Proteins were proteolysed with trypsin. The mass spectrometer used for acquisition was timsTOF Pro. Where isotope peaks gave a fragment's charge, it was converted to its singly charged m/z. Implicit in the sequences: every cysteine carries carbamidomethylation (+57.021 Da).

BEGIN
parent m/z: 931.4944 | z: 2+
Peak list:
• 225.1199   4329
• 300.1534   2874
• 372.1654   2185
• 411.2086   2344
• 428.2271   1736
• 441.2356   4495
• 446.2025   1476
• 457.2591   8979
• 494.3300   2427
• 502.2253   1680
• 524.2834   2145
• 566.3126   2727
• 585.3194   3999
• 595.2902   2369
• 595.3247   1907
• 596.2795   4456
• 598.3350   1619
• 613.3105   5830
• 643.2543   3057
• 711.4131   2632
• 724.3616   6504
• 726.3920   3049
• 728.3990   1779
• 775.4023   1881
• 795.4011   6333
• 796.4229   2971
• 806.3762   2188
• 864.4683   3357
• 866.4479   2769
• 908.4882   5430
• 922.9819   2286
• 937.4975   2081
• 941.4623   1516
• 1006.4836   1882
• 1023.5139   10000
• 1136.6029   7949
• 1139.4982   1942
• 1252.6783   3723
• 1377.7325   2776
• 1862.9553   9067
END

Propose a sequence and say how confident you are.
  LQGWQLIDLAEEYKR	almost certain, 99%

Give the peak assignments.
595.32: y4
724.36: y5
795.40: y6
908.49: y7
1023.51: y8
1136.60: y9
1377.73: y11
613.31: b5
726.39: b6
1006.48: y8-NH3
866.45: y14-NH3^2
225.12: b2-NH3
595.29: b5-H2O
596.28: b5-NH3
585.32: a5
922.98: prec-NH3^2
300.15: int. DLA
372.17: int. QGW
428.23: int. WQL

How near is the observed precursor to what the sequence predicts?
Since the calculated m/z is 931.4940, the error works out to +0.5 ppm.